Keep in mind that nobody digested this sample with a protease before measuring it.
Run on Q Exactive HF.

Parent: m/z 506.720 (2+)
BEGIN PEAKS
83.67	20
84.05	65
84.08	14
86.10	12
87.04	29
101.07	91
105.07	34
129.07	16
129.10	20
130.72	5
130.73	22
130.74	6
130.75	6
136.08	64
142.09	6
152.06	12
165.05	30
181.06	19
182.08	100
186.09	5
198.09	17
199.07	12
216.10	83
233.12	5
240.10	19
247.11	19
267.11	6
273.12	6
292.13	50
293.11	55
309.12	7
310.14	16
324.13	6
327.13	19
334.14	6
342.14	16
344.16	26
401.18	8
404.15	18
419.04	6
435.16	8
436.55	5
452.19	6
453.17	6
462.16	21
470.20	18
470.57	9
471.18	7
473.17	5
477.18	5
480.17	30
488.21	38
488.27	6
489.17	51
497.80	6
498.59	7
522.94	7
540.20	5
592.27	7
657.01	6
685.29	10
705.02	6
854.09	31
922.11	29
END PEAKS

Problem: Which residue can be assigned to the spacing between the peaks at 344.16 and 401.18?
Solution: The spacing comes out at 57.02. That corresponds to glycine (G), residue mass 57.02.

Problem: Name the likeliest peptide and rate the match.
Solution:
  SQQGSSQQY 0.99

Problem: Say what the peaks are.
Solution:
m/z 84.05: Q-NH3 immonium
m/z 101.07: Q immonium
m/z 136.08: Y immonium
m/z 182.08: y1
m/z 198.09: b2-H2O
m/z 199.07: b2-NH3
m/z 216.10: b2
m/z 273.12: QGS internal
m/z 292.13: y2-H2O
m/z 293.11: y2-NH3
m/z 310.14: y2
m/z 327.13: b3-NH3
m/z 344.16: b3
m/z 401.18: b4
m/z 470.20: b5-H2O
m/z 471.18: b5-NH3
m/z 488.21: b5
m/z 685.29: b7-H2O

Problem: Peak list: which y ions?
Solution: y1 and y2.

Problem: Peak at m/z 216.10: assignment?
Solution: m/z 216.10 is identified as b2, representing the first 2 residues (SQ), charge 1+.